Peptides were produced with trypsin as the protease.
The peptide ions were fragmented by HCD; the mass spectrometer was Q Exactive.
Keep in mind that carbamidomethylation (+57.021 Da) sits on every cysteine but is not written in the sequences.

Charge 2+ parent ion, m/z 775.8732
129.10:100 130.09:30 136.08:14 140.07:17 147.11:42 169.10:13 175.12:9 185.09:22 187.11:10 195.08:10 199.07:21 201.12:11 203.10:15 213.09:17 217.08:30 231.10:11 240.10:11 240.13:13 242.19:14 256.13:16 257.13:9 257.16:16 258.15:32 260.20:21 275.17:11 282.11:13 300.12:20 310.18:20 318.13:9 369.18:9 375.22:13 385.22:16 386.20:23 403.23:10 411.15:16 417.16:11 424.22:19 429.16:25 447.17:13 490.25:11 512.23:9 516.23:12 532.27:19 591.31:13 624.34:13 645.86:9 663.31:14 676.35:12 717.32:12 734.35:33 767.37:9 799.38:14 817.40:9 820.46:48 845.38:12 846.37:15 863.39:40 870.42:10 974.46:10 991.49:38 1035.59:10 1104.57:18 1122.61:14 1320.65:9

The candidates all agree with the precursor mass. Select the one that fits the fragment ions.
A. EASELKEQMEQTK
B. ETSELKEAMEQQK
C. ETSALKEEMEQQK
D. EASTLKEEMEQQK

It is B, ETSELKEAMEQQK. Tally of matched b and y ions: 2 for A, 14 for B, 8 for C and 5 for D.

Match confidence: 0.99
Annotation: 129.10 y(1)-H2O | 130.09 y(1)-NH3 | 147.11 y(1) | 199.07 internal SE-H2O | 203.10 a(2) | 213.09 b(2)-H2O | 217.08 internal SE | 231.10 b(2) | 242.19 internal LK | 257.13 internal QQ | 257.16 y(2)-H2O | 258.15 y(2)-NH3 | 275.17 y(2) | 300.12 b(3)-H2O | 318.13 b(3) | 385.22 y(3)-H2O | 386.20 y(3)-NH3 | 403.23 y(3) | 429.16 b(4)-H2O | 447.17 b(4) | 532.27 y(4) | 663.31 y(5) | 717.32 y(6)-NH3 | 734.35 y(6) | 799.38 b(7)-H2O | 817.40 b(7) | 845.38 y(7)-H2O | 846.37 y(7)-NH3 | 863.39 y(7) | 870.42 b(8)-H2O | 974.46 y(8)-NH3 | 991.49 y(8) | 1104.57 y(9) | 1320.65 y(11)